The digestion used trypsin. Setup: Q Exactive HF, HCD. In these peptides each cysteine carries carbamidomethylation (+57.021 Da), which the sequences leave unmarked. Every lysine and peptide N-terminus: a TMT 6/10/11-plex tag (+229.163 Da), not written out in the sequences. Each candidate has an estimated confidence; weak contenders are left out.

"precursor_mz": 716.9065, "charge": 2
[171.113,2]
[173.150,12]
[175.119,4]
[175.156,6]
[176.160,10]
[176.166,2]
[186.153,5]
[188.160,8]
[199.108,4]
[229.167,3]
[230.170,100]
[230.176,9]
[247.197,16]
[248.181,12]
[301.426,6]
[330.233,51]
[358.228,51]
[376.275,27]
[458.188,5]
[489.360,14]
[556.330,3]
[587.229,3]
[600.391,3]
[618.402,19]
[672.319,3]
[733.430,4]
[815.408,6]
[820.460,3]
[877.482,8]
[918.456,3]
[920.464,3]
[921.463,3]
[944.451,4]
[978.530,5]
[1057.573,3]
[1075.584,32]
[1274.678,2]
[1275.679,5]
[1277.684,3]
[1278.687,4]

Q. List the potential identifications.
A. QPTGSDELK (secure, 99%)

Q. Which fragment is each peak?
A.
* 376.275 = y1
* 489.360 = y2
* 618.402 = y3
* 733.430 = y4
* 820.460 = y5
* 877.482 = y6
* 978.530 = y7
* 1075.584 = y8
* 358.228 = b1
* 556.330 = b3
* 815.408 = b6
* 944.451 = b7
* 600.391 = y3-H2O
* 1057.573 = y8-H2O
* 330.233 = a1
* 171.113 = internal-PT-CO
* 199.108 = internal-PT
* 458.188 = internal-PTGSD
* 587.229 = internal-PTGSDE
* 230.170 = whole tag

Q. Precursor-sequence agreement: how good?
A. theoretical_mz=716.9060; error=+0.7 ppm.

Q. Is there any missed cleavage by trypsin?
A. No missed sites.